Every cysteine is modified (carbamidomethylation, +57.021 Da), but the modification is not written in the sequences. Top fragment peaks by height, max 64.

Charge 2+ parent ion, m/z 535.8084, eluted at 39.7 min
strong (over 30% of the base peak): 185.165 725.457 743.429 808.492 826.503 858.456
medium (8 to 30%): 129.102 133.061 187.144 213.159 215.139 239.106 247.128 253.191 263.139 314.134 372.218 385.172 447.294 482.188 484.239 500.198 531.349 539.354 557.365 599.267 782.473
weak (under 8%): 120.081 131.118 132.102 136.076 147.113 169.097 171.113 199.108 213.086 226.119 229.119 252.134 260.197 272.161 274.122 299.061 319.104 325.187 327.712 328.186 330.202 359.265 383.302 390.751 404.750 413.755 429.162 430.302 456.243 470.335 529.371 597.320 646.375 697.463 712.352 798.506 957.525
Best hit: LVDPDTAVLK
Confidence: 0.99
Runners-up: none close
Error: +0.3 ppm; Explained intensity: 43%; Bonds covered: 9 of 9; Cleavage: one end was not made by the enzyme; Order not shown by the fragments: none
Fragment matches: y(1)-H2O at 129.102, y(1) at 147.113, a(2) at 185.165, b(2) at 213.159, y(2) at 260.197, internal-TAV at 272.161, internal-PDT at 314.134, b(3) at 328.186, y(3) at 359.265, y(7)(2+) at 372.218, internal-PDTA at 385.172, internal-DPDT at 429.162, y(4) at 430.302, internal-PDTAV at 484.239, y(5) at 531.349, internal-PDTAVL at 597.320, y(6) at 646.375, b(7) at 712.352, y(7) at 743.429, y(8) at 858.456, y(9) at 957.525

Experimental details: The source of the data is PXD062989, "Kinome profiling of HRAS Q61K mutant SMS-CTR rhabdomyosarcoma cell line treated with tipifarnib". The sample under study is from Homo sapiens. Sample details: strain: SMS-CTR; material: rhabdomyosarcoma cell line; genotype: HRAS Q61K mutant; extract: multiplexed kinase inhibitor bead enrichment. Enzyme: trypsin. Run on Q Exactive HF, fragmented with HCD.